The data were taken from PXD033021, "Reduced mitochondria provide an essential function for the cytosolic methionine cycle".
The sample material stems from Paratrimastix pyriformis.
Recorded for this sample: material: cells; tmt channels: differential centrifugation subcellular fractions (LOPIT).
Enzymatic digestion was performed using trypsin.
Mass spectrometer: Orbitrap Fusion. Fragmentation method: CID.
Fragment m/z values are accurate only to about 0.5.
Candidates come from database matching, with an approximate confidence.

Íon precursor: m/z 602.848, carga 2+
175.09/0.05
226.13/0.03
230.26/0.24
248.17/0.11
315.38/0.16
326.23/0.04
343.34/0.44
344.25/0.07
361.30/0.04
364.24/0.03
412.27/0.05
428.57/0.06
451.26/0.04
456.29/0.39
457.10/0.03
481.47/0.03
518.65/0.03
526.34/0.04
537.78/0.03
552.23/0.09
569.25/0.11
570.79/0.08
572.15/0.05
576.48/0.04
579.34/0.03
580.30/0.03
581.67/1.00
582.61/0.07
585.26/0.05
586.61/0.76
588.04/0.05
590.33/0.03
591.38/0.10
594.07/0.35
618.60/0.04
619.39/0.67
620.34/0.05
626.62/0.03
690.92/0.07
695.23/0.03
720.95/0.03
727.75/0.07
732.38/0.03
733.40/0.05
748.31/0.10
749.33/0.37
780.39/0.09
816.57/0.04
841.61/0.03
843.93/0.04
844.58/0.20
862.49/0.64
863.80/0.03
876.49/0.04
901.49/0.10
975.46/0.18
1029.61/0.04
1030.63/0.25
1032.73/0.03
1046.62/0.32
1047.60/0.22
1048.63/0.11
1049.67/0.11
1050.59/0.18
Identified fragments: 175.09 y1+ +R, 361.30 y3+ +GE, 586.61 y5+ +PQ, 749.33 y6+ +Y, 862.49 y7+ +L, 343.34 b1+ +(+229.16)-L, 456.29 b2+ +L, 619.39 b3+ +Y, 844.58 b5+ +PQ, 901.49 b6+ +G, 1030.63 b7+ +E, 569.25 y5-NH3+, 732.38 y6-NH3+, 315.38 a1+, 591.38 a3+, 816.57 a5+, 594.07 p-H2O++, 457.10 b2+ isotope, 620.34 b3+ isotope
Proposed peptides:
1. (+229.16)-LLYPQGER	secure
Mods: a TMT 6/10/11-plex tag on the N-terminus
Calculated monoisotopic mass: 1203.6815 Da
From protein: EGF-like domain-containing protein (PAPYR_5067, A0ABQ8UM10)
Organism: Paratrimastix pyriformis
Neutral mass: 1203.681 Da